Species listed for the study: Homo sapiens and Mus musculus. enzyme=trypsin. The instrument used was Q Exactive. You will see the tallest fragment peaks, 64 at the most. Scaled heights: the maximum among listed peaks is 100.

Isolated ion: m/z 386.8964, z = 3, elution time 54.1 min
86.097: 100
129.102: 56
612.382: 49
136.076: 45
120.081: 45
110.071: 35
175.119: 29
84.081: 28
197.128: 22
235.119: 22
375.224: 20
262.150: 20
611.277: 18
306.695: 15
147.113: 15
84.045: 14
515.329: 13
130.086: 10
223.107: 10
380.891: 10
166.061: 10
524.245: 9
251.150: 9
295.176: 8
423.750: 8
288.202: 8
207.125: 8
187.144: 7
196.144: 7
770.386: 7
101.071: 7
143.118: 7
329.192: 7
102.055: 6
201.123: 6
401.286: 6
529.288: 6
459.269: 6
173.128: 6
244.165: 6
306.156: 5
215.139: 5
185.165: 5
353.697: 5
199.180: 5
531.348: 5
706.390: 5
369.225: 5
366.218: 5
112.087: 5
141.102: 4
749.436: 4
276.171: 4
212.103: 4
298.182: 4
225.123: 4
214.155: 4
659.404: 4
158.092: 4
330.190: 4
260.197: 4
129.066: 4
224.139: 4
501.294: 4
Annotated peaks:
84.045 → immonium Q-NH3
86.097 → immonium L/I
101.071 → a1
110.071 → immonium H
112.087 → immonium R-NH3
158.092 → y1-NH3
175.119 → y1
207.125 → PH-CO internal
212.103 → PN internal
214.155 → a2
224.139 → b2-H2O
225.123 → b2-NH3
235.119 → PH internal
288.202 → y2
295.176 → b3-H2O
298.182 → y5-NH3^2
306.156 → APH internal
306.695 → y5^2
375.224 → y6^2
380.891 → precursor-H2O^3
401.286 → y3
423.750 → y7^2
459.269 → y8^2
515.329 → y4
529.288 → b5-H2O
612.382 → y5
749.436 → y6
Putative IDs:
1) QLAPHPNIIR	99%
PTMs: none; Calculated monoisotopic mass: 1157.6669 Da; Mass error: +0.4 ppm; Bond coverage: 8 of 9; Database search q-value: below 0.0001; Order taken from the database: Q1-L2